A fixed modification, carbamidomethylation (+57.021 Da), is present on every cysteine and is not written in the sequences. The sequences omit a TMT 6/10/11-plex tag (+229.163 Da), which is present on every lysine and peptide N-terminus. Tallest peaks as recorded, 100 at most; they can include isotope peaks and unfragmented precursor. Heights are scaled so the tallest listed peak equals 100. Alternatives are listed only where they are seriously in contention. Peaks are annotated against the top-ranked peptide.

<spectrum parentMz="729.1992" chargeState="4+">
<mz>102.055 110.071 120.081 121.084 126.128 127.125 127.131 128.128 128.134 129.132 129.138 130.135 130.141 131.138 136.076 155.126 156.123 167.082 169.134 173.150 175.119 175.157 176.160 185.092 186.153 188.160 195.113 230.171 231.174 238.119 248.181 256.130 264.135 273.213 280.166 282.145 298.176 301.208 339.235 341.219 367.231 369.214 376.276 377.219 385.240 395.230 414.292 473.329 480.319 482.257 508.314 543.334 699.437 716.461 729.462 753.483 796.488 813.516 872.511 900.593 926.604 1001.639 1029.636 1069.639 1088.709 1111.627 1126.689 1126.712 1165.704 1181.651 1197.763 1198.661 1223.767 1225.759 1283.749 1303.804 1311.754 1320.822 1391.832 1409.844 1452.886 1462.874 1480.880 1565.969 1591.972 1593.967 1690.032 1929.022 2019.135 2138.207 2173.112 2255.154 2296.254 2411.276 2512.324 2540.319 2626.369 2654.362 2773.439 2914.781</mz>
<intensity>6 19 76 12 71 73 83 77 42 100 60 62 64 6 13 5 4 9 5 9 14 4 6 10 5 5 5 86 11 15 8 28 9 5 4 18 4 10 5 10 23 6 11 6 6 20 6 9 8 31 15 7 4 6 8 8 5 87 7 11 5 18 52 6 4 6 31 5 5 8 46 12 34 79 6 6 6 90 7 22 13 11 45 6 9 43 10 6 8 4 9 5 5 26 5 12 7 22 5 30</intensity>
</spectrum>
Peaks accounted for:
129.13 reporter
1320.82 y10
813.52 y5
230.17 intact tag
127.13 reporter
1225.76 b7
128.13 reporter
127.13 reporter
126.13 reporter
130.14 reporter
130.14 reporter
129.14 reporter
1029.64 b5
1197.76 a7
1480.88 b10
1593.97 b11
128.13 reporter
1223.77 y9
1126.69 b6
256.13 internal PSA
1409.84 b9
395.23 internal LPPS
1001.64 a5
282.15 internal PPS
238.12 internal PSA-H2O
508.31 internal PPSLI
175.12 y1
1452.89 a10
1462.87 b10-H2O
900.59 b4
231.17 intact tag isotope
185.09 internal PS
301.21 b1
167.08 internal PS-H2O
1591.97 y13
264.14 internal PPS-H2O
1391.83 b9-H2O
543.33 b3
369.21 internal PSAL
1565.97 a11
102.06 imm E
1303.80 y10-NH3
716.46 y4
414.29 b2
131.14 reporter
273.21 a1
796.49 y13 2+
926.60 y6
195.11 internal PP
1126.71 y8
699.44 y4-NH3
298.18 internal PSL
280.17 internal PSL-H2O
ID: ALEKEPVPSALPPSLIPPSKR
How sure: 99%
Modified residues: only the fixed ones | Formula: C126[13C]12H232N29[15N]3O35 | Precursor error: +0.2 ppm | Intensity explained: 75% | Source protein: Epidermal growth factor receptor substrate 15-like 1 (EPS15L1, Q9UBC2) | Species: Homo sapiens | Measured neutral mass: 2912.768 Da | Stretches of unproven order: S14-L15, P18-K20

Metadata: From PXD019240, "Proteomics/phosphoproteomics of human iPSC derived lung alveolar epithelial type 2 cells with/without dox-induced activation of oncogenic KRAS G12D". In terms of species, the sample is from Homo sapiens. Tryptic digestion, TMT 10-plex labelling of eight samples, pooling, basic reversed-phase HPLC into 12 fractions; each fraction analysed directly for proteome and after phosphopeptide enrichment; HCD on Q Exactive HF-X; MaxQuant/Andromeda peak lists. Recorded for this sample: strain: iPSC line with NKX2-1 GFP and SFTPC tdTomato reporters; material: iPSC-derived alveolar epithelial type 2 cells; genotype: doxycycline-inducible KRAS G12D in AAVS1; extract: whole proteome; tmt mix: doxycycline vs vehicle. Cleavage enzyme: trypsin. What were the spectra measured on? Q Exactive HF-X. Where isotope peaks gave a fragment's charge, it was converted to its singly charged m/z.